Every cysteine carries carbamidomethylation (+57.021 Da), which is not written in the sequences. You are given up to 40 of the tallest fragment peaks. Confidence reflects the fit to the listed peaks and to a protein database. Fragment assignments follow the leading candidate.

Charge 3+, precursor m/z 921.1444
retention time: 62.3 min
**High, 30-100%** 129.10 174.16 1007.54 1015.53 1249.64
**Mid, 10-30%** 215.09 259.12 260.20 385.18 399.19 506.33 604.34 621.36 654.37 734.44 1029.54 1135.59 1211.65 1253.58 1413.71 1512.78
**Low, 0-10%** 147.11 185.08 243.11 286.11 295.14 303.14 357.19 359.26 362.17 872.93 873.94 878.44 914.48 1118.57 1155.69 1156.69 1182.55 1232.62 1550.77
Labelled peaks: y1 +K at 147.11 | y2 +I at 260.20 | y3 +V at 359.26 | y4 +F at 506.33 | y5 +D at 621.36 | y6 +I at 734.44 | y9 +SGE at 1007.54 | y10 +Q at 1135.59 | y11 +N at 1249.64 | y14 +SDV at 1550.77 | y16 2+ +PV at 873.94 | b3 +GNN at 286.11 | b4 +V at 385.18 | b6 +IR at 654.37 | b8 +PY at 914.48 | b9 +T at 1015.53 | b11 +PV at 1211.65 | b13 +SD at 1413.71 | b14 +V at 1512.78 | y1-H2O at 129.10 | y10-NH3 at 1118.57 | y11-NH3 at 1232.62 | a4 at 357.19 | NQ internal at 243.11 | PYT internal at 362.17 | PVSD internal at 399.19
Candidate sequences:
#1 GNNVIRPYTPVSDVNQSGEIDFVIK - firm
Modified residues: none
Molecular formula: C122H193N33O40
Monoisotopic mass: 2760.4083 Da
From protein: NADH-cytochrome b5 reductase 2 (MCR1, Q59M70)
Residues: 99-123
Protein's organism: Candida albicans
Residues the ladder does not order: G1-N3, I5-R6, P7-Y8, P10-V11, S12-D13, S17-E19

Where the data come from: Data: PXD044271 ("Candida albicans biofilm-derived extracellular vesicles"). Organism of origin: Candida albicans. Conditions of this sample: strain: SC5314; material: biofilm-derived extracellular vesicles; medium: RPMI 1640 with HEPES; time: 48 h biofilm growth. The digesting enzyme was trypsin. Acquired on Q Exactive HF.